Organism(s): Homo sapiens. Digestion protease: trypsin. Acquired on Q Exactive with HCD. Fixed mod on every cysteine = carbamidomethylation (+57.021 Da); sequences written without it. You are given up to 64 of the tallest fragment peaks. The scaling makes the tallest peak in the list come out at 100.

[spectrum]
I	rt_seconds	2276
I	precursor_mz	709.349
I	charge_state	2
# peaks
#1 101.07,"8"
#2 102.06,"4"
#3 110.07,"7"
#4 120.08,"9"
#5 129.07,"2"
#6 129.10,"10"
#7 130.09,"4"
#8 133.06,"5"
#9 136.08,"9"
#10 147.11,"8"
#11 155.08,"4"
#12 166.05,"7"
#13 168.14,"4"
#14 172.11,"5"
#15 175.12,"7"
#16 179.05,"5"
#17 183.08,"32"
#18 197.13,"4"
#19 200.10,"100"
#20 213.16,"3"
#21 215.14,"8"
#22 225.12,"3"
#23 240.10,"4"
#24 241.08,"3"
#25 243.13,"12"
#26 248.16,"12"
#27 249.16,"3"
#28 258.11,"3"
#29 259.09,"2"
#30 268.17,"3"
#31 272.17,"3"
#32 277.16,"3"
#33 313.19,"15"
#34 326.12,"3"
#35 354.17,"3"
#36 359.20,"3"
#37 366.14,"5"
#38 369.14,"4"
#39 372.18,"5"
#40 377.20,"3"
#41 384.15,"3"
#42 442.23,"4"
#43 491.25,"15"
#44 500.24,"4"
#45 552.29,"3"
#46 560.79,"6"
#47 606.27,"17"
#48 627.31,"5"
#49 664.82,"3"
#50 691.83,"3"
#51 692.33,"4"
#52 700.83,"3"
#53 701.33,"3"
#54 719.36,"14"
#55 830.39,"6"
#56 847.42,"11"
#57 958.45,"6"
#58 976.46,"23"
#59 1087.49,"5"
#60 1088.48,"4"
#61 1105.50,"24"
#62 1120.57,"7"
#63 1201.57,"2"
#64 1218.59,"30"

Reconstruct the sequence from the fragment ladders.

The precursor ion (m/z 709.349, charge 2+) has a neutral mass of 1416.683 Da.

In the y series, reading runs from the C-terminus and begins at water plus a proton (19.018):
y1 147.11: +128.09 = K
y2 248.16: +101.05 = T
y3 377.20: +129.04 = E
y4 491.25: +114.05 = N
y5 606.27: +115.02 = D
y6 719.36: +113.09 = L/I
y7 847.42: +128.06 = Q
y8 976.46: +129.04 = E
y9 1105.50: +129.04 = E
y10 1218.59: +113.09 = L/I
Last y -> MH+ (whole peptide): 199.10 = a gap (could be A + Q, in either order)

b ions, from the N-terminus, starting at a proton (1.007):
b2 200.10: +199.09 = a gap (could be A + Q, in either order)
b3 313.19: +113.09 = L/I
b4 442.23: +129.04 = E

So far the sequence reads (199.09 Da)LEEQLDNETK, with masses in place of the unread parts. I and L are not distinguished.

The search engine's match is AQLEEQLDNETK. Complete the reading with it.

199.09 = AQ (calculated 199.096)
Calculated mass 1416.673 Da; observed 1416.683 Da.

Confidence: 99%
Fragment annotation:
m/z 101.07: imm(Q)
m/z 102.06: imm(E)
m/z 129.10: y1-H2O
m/z 130.09: y1-NH3
m/z 147.11: y1
m/z 172.11: a2
m/z 183.08: b2-NH3
m/z 200.10: b2
m/z 215.14: int. LE-CO
m/z 225.12: int. LE-H2O
m/z 240.10: int. EQ-H2O
m/z 241.08: int. EE-H2O
m/z 243.13: int. LE
m/z 248.16: y2
m/z 258.11: int. EQ
m/z 259.09: int. EE
m/z 313.19: b3
m/z 354.17: int. LEE-H2O
m/z 359.20: y3-H2O
m/z 372.18: int. LEE
m/z 377.20: y3
m/z 442.23: b4
m/z 491.25: y4
m/z 500.24: int. QLEE
m/z 606.27: y5
m/z 664.82: y11-H2O(2+)
m/z 700.83: p-NH3(2+)
m/z 701.33: p-NH3(2+) 13C
m/z 719.36: y6
m/z 830.39: y7-NH3
m/z 847.42: y7
m/z 958.45: y8-H2O
m/z 976.46: y8
m/z 1087.49: y9-H2O
m/z 1088.48: y9-NH3
m/z 1105.50: y9
m/z 1201.57: y10-NH3
m/z 1218.59: y10